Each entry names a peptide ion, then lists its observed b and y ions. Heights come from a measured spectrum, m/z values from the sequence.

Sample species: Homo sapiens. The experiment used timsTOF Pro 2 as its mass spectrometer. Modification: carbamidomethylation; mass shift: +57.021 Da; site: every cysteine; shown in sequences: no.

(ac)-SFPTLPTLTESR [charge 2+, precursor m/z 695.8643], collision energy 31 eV
262.151 | 404 = y2; 277.118 | 223 = b2; 391.194 | 237 = y3; 492.241 | 999 = y4; 786.403 | 219 = b7; 899.487 | 187 = b8;
1000.535 | 204 = b9; 1114.610 | 183 = y10; 1129.578 | 308 = b10

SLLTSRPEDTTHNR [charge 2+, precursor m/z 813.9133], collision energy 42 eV
426.221 | 438 = y3; 628.316 | 715 = y5; 743.343 | 999 = y6; 884.484 | 80 = b8; 969.438 | 693 = y8; 999.511 | 569 = b9;
1201.606 | 759 = b11

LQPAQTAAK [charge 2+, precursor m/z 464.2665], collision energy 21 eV
242.150 | 441 = b2; 518.293 | 208 = y5; 589.330 | 168 = y6; 686.383 | 999 = y7; 781.420 | 65 = b8

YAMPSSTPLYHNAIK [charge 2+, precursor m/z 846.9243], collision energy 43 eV
260.197 | 790 = y2; 366.148 | 611 = b3; 445.277 | 850 = y4; 463.201 | 515 = b4; 582.336 | 470 = y5; 738.313 | 686 = b7;
745.399 | 999 = y6; 955.536 | 515 = y8; 1056.584 | 723 = y9; 1143.616 | 388 = y10; 1230.648 | 388 = y11; 1327.700 | 365 = y12;
1433.652 | 425 = b13; 1529.778 | 373 = y14

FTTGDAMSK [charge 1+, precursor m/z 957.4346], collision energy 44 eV
436.222 | 934 = y4; 593.257 | 999 = b6; 608.271 | 876 = y6; 709.319 | 696 = y7; 724.297 | 934 = b7

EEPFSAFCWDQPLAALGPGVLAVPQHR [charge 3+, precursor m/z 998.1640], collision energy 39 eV
269.148 | 999 = y4++; 312.178 | 208 = y2; 410.743 | 518 = y7++; 440.236 | 319 = y3; 503.214 | 244 = b4; 537.289 | 621 = y4;
537.314 | 283 = y10++; 565.825 | 345 = y11++; 590.246 | 241 = b5; 622.367 | 335 = y12++; 636.358 | 309 = y5; 661.283 | 439 = b6;
693.404 | 384 = y14++; 707.395 | 205 = y6; 798.473 | 208 = y16++; 808.351 | 283 = b7; 820.479 | 410 = y7; 919.547 | 221 = y8;
920.015 | 413 = y18++; 968.382 | 403 = b8; 976.569 | 166 = y9; 1013.055 | 208 = y19++; 1073.621 | 195 = y10; 1093.070 | 381 = y20++;
1130.643 | 339 = y11; 1154.461 | 117 = b9; 1166.605 | 394 = y21++; 1202.123 | 267 = y22++; 1243.727 | 192 = y12; 1314.764 | 277 = y13;
1319.173 | 420 = y24++

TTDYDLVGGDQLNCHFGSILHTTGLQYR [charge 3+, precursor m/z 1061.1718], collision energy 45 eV
596.220 | 430 = b5; 644.854 | 999 = y11++; 709.304 | 582 = b6; 808.372 | 544 = b7; 865.394 | 512 = b8; 1088.585 | 70 = y9;
1130.550 | 576 = y19++; 1187.572 | 600 = y21++; 1237.106 | 632 = y22++; 1293.648 | 506 = y23++; 1351.161 | 512 = y24++

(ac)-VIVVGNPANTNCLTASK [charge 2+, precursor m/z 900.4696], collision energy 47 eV
305.182 | 877 = y3; 406.230 | 763 = y4; 519.314 | 792 = y5; 679.344 | 688 = y6; 793.387 | 999 = y7; 894.435 | 999 = y8;
1008.478 | 650 = y9; 1079.515 | 575 = y10; 1176.568 | 443 = y11; 1290.611 | 763 = y12; 1347.632 | 490 = y13; 1446.701 | 584 = y14

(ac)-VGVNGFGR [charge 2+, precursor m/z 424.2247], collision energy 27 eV
232.140 | 245 = y2; 379.209 | 456 = y3; 412.219 | 483 = b4; 436.230 | 999 = y4; 469.241 | 404 = b5; 616.309 | 247 = b6;
649.342 | 444 = y6; 673.330 | 471 = b7

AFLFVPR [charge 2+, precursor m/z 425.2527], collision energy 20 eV
219.113 | 403 = b2; 332.197 | 380 = b3; 371.240 | 359 = y3; 518.309 | 843 = y4; 631.393 | 999 = y5; 675.386 | 228 = b6

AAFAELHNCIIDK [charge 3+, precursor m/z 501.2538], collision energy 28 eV
450.224 | 511 = y7++; 606.806 | 777 = y10++; 648.339 | 444 = y5; 680.340 | 999 = y11++; 762.381 | 688 = y6; 899.440 | 205 = y7;
1012.524 | 294 = y8

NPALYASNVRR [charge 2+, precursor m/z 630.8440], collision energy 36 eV
396.224 | 788 = b4; 702.401 | 544 = y6; 831.400 | 639 = b8; 865.464 | 999 = y7; 978.548 | 646 = y8; 1049.585 | 421 = y9

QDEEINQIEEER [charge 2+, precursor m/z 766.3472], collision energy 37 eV
304.162 | 964 = y2; 373.135 | 524 = b3; 502.178 | 791 = b4; 562.247 | 905 = y4; 615.262 | 396 = b5; 675.331 | 139 = y5;
729.305 | 311 = b6; 803.389 | 554 = y6; 917.432 | 856 = y7; 1030.516 | 999 = y8; 1159.559 | 425 = y9; 1403.629 | 326 = y11

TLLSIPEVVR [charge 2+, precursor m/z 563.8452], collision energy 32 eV
415.255 | 526 = b4; 599.351 | 776 = y5; 712.435 | 932 = y6; 799.467 | 999 = y7; 912.551 | 655 = y8